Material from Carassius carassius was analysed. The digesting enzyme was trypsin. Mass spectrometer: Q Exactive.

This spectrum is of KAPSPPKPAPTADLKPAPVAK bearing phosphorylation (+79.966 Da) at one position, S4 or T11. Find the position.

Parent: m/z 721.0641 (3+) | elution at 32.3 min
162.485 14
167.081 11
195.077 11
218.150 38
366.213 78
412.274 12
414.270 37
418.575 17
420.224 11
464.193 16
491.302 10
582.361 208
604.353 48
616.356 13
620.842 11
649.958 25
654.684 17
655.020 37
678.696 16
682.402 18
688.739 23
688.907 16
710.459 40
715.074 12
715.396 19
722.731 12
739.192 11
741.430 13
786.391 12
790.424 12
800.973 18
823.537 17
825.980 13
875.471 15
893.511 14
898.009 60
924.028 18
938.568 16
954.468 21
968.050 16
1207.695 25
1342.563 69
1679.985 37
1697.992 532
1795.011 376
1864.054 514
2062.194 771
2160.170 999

S4 carries the modification: KAPS(+79.97)PPKPAPTADLKPAPVAK. Ion evidence (y12++ at 604.353, y12 at 1207.695 and y17 at 1697.992) fits S4, not T11.

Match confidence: very strong
Labelled peaks:
1697.992 → y17
1864.054 → y19-H3PO4
582.361 → y6
366.213 → b4-H3PO4
604.353 → y12++
710.459 → y7
218.150 → y2
414.270 → y4
1679.985 → y17-H2O
655.020 → y19+++ iso1
1207.695 → y12
954.468 → b9
715.396 → precursor-NH3+++
800.973 → y16++
823.537 → y8
654.684 → y19+++
968.050 → y20-H3PO4++
464.193 → b4
938.568 → y9
741.430 → b15-H3PO4++
786.391 → b7
412.274 → y8++
790.424 → b15++
620.842 → b13-H3PO4++